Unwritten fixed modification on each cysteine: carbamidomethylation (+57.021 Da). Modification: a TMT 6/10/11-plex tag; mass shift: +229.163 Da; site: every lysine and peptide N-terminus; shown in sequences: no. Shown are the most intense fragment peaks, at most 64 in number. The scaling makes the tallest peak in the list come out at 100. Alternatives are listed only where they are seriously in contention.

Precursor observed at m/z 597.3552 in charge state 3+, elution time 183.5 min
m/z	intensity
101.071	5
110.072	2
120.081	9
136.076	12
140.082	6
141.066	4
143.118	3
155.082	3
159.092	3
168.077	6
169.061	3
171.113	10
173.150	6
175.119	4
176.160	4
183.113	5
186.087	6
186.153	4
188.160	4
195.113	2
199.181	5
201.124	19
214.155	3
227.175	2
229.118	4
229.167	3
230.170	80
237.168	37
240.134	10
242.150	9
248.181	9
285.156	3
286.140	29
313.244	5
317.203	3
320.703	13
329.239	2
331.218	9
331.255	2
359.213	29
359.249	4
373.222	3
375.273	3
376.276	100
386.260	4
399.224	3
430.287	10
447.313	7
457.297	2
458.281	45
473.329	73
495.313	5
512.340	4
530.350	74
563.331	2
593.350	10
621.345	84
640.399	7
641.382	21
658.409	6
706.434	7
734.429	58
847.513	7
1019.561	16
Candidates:
* EVYILGDLQGPK - 99%
Mods: only the fixed ones | Chemical formula: C77[13C]8H138N16[15N]2O23 | Precursor mass error: +2.6 ppm | Intensity explained: 85% | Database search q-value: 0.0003 | Protein's organism: Emiliania huxleyi | Neutral mass: 1789.044 Da
Labelled peaks:
imm Q 101.07
imm Y 136.08
int LG-CO 143.12
int GP 155.08
int LG 171.11
int QG 186.09
int IL-CO 199.18
int DL-CO 201.12
int LQ-CO 214.16
int IL 227.18
int DL 229.12
cleaved tag 230.17
y2++ 237.17
int LQ 242.15
int LGD 286.14
a1 331.22
b1 359.21
y1-NH3 359.25
y1 376.28
int ILGD 399.22
a2 430.29
b2 458.28
y2 473.33
y3-H2O 512.34
y3 530.35
a3 593.35
b3 621.35
y4-H2O 640.40
y4-NH3 641.38
y4 658.41
a4 706.43
b4 734.43
b5 847.51
b7 1019.56

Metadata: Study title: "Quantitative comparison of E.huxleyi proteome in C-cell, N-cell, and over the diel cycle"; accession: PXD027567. The analysed material came from Emiliania huxleyi. Digestion of the proteins employed trypsin. Instrument used: Q Exactive HF. Fragmentation used: HCD.